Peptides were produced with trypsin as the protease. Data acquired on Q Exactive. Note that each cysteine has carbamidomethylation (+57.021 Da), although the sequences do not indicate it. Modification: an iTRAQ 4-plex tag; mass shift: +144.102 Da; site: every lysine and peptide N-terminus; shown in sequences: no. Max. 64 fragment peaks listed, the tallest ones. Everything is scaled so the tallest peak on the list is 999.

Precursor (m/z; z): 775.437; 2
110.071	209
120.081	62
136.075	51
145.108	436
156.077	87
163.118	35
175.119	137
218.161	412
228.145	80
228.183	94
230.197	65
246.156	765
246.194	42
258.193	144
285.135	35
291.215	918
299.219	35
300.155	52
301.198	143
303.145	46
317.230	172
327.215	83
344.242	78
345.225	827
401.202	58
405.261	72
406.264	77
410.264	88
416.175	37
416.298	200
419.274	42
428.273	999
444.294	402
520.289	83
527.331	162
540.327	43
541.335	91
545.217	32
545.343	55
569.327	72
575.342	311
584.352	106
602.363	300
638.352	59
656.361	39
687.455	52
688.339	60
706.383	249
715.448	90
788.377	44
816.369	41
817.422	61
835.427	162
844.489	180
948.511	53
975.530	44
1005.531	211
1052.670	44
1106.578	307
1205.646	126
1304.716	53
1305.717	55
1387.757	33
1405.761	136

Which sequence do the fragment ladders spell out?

Precursor neutral mass is 1548.859 Da (m/z 775.437, charge state 2+).

Stepping through the y ions from the C-terminus, beginning from water plus a proton (19.018):
y1 291.215: +272.197 = K(+144.10)
y2 428.273: +137.058 = H
y3 575.342: +147.069 = F
y4 706.383: +131.041 = M
y5 835.427: +129.044 = E
y6 948.511: +113.084 = L/I
y7 1005.531: +57.020 = G
y8 1106.578: +101.047 = T
y9 1205.646: +99.068 = V
y10 1304.716: +99.070 = V
Remainder from the last y ion to MH+: 245.15 = T with the terminal +144.10

Here is the b series, read from the N-terminus and starting from a proton (1.007):
b1 246.156: +245.149 = T with the terminal +144.10
b2 345.225: +99.069 = V
b3 444.294: +99.069 = V
b4 545.343: +101.049 = T
b5 602.363: +57.020 = G
b6 715.448: +113.085 = L/I
b7 844.489: +129.041 = E
b8 975.530: +131.041 = M
Remaining mass between the last b ion and MH+ - H2O: 556.33 = an unassigned stretch

With a calculated mass of 1548.858 Da, TVVTGIEMFHK is the matched peptide. These steps cannot tell L from I.

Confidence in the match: 99%
Peak identities: [(110.071, "H immonium"), (120.081, "F immonium"), (145.108, "whole tag"), (218.161, "a1"), (246.156, "b1"), (285.135, "int(FH)"), (291.215, "y1"), (300.155, "int(GIE)"), (317.230, "a2"), (327.215, "b2-18"), (345.225, "b2"), (401.202, "int(TGIE)"), (410.264, "y2-18"), (416.175, "int(MFH)"), (416.298, "a3"), (428.273, "y2"), (444.294, "b3"), (527.331, "b4-18"), (545.217, "int(EMFH)"), (545.343, "b4"), (575.342, "y3"), (584.352, "b5-18"), (602.363, "b5"), (687.455, "a6"), (706.383, "y4"), (715.448, "b6"), (817.422, "y5-18"), (835.427, "y5"), (844.489, "b7"), (948.511, "y6"), (975.530, "b8"), (1005.531, "y7"), (1106.578, "y8"), (1205.646, "y9"), (1304.716, "y10"), (1305.717, "y10+i")]